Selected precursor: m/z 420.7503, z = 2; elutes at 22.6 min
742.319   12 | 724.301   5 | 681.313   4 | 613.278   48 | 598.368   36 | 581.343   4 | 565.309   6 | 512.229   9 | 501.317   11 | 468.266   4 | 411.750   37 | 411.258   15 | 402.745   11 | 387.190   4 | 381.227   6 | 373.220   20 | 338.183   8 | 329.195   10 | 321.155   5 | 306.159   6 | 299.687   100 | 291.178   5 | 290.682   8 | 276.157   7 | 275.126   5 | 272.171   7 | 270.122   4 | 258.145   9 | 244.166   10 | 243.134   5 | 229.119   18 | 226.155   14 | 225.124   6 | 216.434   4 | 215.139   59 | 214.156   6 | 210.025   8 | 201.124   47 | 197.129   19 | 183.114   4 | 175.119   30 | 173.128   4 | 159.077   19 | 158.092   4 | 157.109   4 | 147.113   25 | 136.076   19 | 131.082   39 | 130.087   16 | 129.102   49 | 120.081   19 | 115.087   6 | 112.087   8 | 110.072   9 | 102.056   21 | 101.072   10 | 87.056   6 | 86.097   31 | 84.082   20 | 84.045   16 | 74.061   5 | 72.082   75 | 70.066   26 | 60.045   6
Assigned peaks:
mz,ion
175.119,y1
272.171,y2
373.220,y3
501.317,y4
598.368,y5
299.687,y5 2+
243.134,b2
157.109,y1-H2O
158.092,y1-NH3
581.343,y5-NH3
290.682,y5-H2O 2+
225.124,b2-H2O
102.056,a1
215.139,a2
411.750,prec-H2O 2+
70.066,P immonium
74.061,T immonium
84.045,E-H2O immonium
84.082,K-NH3 immonium
86.097,L/I immonium
112.087,R-NH3 immonium
Matches:
1. ELPKTPR 98%
Mass error: -0.5 ppm; Share of listed intensity explained: 43%; Bonds covered: 5 of 6; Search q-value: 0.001; Organism: Ectocarpus siliculosus

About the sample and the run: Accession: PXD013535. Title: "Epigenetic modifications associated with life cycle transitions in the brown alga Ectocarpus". The sample was obtained from Ectocarpus siliculosus. Conditions of this sample: strain: Ec32; material: histones from isolated nuclei; extract: acid-extracted histones, SDS-PAGE gel band, protease digest. Protease used: trypsin. Setup: Q Exactive HF-X, HCD.